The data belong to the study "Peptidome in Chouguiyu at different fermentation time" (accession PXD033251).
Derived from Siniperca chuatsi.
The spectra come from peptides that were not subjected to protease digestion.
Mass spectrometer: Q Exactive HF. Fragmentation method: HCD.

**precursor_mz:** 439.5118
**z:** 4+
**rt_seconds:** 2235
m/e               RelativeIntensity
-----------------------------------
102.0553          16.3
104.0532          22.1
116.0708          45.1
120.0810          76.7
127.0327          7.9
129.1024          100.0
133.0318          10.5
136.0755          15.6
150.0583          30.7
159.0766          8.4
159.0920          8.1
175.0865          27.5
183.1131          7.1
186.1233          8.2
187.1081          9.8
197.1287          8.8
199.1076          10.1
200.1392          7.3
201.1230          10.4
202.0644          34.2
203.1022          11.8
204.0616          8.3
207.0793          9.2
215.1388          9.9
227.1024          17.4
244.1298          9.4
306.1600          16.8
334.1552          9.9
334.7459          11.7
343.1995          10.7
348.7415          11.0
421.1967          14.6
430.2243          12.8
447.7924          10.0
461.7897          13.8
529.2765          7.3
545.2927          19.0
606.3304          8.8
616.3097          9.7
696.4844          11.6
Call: KAVGKVIPELNGKLTGM (prob. 90%)
Modifications: none
Elemental formula: C78H139N21O22S
Theoretical neutral mass: 1754.0124 Da
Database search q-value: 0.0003
Neutral mass: 1754.018 Da
Peak assignments: 102.0553 [imm E]; 104.0532 [imm M]; 150.0583 [y1]; 183.1131 [b2-NH3]; 200.1392 [b2]; 207.0793 [y2]; 348.7415 [b7++]; 461.7897 [b9++]; 606.3304 [y6]